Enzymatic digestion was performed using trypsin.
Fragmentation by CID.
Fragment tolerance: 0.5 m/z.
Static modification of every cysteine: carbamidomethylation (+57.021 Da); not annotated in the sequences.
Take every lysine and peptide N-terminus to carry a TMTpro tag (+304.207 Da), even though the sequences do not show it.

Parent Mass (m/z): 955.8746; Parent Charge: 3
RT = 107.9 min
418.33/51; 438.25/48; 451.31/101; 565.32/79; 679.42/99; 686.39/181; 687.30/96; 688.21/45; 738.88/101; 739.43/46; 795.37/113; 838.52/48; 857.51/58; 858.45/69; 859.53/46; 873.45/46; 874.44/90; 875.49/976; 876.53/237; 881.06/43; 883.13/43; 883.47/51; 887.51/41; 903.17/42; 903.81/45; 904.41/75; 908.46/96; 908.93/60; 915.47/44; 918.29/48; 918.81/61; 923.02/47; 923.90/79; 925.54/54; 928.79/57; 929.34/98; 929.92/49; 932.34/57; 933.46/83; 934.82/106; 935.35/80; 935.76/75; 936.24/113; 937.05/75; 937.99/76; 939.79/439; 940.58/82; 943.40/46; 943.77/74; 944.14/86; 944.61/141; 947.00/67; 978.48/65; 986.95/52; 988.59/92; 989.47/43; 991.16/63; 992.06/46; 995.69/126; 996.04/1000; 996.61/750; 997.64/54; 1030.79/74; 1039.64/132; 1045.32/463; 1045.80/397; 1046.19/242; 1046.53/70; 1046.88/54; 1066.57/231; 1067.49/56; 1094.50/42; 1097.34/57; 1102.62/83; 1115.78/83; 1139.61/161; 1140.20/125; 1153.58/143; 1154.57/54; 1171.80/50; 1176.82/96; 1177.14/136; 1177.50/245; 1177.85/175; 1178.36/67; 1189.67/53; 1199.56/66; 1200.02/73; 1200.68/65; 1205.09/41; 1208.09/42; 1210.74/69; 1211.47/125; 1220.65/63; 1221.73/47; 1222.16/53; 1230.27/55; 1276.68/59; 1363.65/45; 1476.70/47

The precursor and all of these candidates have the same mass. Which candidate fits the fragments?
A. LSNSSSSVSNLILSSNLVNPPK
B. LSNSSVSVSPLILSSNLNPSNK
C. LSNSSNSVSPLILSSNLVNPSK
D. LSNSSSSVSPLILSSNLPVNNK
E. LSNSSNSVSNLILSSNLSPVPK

Best fit: D
Compare the matched b and y ions: 7 for A, 5 for B, 6 for C, 15 for D and 5 for E.

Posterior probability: 99%
Fragment ions:
mz,ion
996.04,b17 2+
875.49,y5
939.79,b16 2+
876.53,y5 isotope
1066.57,b8
1153.58,b9
795.37,b13 2+
451.31,y1
738.88,b12 2+
679.42,y3
988.59,y6
1102.62,y7
565.32,y2
1276.68,y9
1067.49,b8 isotope
1154.57,b9 isotope
1189.67,y8
418.33,b1
1476.70,b12
1363.65,b11
989.47,y6 isotope